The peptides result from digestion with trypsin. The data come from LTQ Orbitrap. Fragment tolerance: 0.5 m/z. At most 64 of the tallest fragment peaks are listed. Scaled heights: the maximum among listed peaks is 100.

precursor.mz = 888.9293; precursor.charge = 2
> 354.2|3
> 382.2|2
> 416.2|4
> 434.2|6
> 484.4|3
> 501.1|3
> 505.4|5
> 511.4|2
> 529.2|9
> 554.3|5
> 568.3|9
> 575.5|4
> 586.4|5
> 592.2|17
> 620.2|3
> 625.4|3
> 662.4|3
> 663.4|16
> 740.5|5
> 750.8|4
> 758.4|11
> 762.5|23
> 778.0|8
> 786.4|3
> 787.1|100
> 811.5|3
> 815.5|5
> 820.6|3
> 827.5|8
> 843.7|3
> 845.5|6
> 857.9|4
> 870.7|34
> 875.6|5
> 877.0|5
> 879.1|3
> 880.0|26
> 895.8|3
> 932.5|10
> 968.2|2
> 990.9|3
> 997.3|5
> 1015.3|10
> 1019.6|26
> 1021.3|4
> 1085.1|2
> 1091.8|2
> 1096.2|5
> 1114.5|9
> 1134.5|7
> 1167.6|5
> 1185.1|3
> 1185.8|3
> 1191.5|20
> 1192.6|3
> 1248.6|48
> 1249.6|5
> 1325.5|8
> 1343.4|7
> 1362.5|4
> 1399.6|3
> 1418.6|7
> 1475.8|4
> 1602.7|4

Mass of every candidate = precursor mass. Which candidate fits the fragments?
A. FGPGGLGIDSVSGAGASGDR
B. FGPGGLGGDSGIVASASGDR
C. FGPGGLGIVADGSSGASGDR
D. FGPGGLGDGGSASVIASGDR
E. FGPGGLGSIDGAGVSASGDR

FGPGGLGGDSGIVASASGDR, candidate B. b and y ions that find a matching peak: 13 for A, 25 for B, 13 for C, 16 for D and 16 for E.

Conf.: 99%
Peak annotations: y4 434.2 | y5 505.4 | b6-H2O 511.4 | b6 529.2 | b7-H2O 568.3 | b7 586.4 | y6 592.2 | b8-H2O 625.4 | y7 663.4 | b9-H2O 740.5 | b9 758.4 | y8 762.5 | y18++ 787.1 | y19++ 815.5 | b10-H2O 827.5 | b10 845.5 | y9 875.6 | precursor-H2O++ 880.0 | y10 932.5 | b12 1015.3 | y11 1019.6 | b13 1114.5 | y12 1134.5 | b14-H2O 1167.6 | b14 1185.8 | y13 1191.5 | y13 M+1 1192.6 | y14 1248.6 | y14 M+1 1249.6 | b16-H2O 1325.5 | y16 1418.6 | y17 1475.8 | b19 1602.7